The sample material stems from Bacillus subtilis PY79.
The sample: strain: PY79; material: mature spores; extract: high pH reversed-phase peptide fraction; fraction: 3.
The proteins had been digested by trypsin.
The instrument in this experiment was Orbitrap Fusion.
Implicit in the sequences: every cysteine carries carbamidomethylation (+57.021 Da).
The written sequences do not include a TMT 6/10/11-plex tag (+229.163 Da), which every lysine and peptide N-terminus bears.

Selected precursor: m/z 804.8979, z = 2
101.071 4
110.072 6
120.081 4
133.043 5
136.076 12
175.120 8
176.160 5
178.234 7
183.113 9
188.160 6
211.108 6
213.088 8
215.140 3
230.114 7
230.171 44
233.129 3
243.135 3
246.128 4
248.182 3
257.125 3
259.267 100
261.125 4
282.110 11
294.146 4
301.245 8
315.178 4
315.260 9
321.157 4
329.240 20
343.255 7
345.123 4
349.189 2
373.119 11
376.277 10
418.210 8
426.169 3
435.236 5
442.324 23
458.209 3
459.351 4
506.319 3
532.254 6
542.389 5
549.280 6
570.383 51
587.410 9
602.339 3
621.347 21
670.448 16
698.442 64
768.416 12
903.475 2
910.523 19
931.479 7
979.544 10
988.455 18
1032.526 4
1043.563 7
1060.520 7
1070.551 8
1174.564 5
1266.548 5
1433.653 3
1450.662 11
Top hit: LYDFYENPYR
Match probability: 0.99
Molecular formula: C74[13C]4H106N15[15N]O21
Monoisotopic mass: 1607.7823 Da
Matched intensity: 29%
Protein: Protein CotJA (cotJA, Q45536)
Protein positions: 64-73
Measured neutral mass: 1607.781 Da
Fragment assignments:
120.081	F immonium
136.076	Y immonium
175.120	y1
230.171	tag ion
315.260	a1
321.157	y2-NH3
343.255	b1
418.210	y3-NH3
426.169	YDF internal
435.236	y3
506.319	b2
532.254	y4-NH3
549.280	y4
621.347	b3
768.416	b4
931.479	b5
988.455	y7
1032.526	a6
1060.520	b6
1174.564	b7
1266.548	y9